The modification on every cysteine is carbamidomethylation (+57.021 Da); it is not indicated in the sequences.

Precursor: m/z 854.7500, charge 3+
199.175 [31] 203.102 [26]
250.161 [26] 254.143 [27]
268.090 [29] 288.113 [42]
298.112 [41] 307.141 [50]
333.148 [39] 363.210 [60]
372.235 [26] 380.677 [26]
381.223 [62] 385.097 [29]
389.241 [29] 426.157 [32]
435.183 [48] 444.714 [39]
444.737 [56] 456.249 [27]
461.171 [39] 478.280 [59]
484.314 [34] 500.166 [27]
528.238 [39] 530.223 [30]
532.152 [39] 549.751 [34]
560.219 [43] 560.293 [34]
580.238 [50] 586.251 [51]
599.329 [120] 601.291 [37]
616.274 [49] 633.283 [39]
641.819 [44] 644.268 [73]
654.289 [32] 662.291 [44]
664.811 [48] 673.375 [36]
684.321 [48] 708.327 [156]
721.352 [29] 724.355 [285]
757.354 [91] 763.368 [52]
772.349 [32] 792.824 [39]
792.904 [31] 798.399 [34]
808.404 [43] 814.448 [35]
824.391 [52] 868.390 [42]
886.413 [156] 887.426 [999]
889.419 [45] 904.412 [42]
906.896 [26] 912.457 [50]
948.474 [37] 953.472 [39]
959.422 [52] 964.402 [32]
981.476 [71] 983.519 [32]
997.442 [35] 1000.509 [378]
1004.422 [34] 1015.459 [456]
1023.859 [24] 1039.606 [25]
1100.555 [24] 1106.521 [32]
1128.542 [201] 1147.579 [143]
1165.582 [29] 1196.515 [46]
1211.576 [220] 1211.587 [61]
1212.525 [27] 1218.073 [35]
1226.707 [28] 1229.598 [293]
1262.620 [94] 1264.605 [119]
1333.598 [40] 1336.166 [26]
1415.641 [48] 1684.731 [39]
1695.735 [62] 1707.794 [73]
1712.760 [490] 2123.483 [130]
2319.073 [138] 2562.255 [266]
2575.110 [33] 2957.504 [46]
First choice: KIEIDN[Deamidated]GDELTADFLYDEVHPK (highly likely, 90%)
PTMs: deamidation on N6; Monoisotopic mass: 2561.2173 Da; Mass error: +4.2 ppm; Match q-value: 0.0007; Taxon: Mus musculus; Residues whose order the peaks leave open: K1-I4, N6-D8, D17-V19, P21-K22
Matched peaks: 381.22 [y3] | 484.31 [b4] | 599.33 [b5] | 641.82 [b12-H2O 2+] | 708.33 [b13 2+] | 724.36 [y6] | 868.39 [b8-H2O] | 886.41 [b8] | 887.43 [y7] | 997.44 [b9-H2O] | 1000.51 [y8] | 1015.46 [b9] | 1100.56 [a10] | 1128.54 [b10] | 1147.58 [y9] | 1211.58 [b11-H2O] | 1229.60 [b11] | 1262.62 [y10] | 1415.64 [b13] | 2319.07 [b20]

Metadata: Sample organism: Mus musculus. Recorded for this sample: material: sperm from caudal epididymis; time: 8 weeks old; multiplexed genotypes: Tmem232 knockout and wild type. Peptides were produced with trypsin as the protease. The data come from timsTOF Pro. These are deconvoluted peaks, so an ion of higher charge, the precursor included, can appear at its 1+ m/z.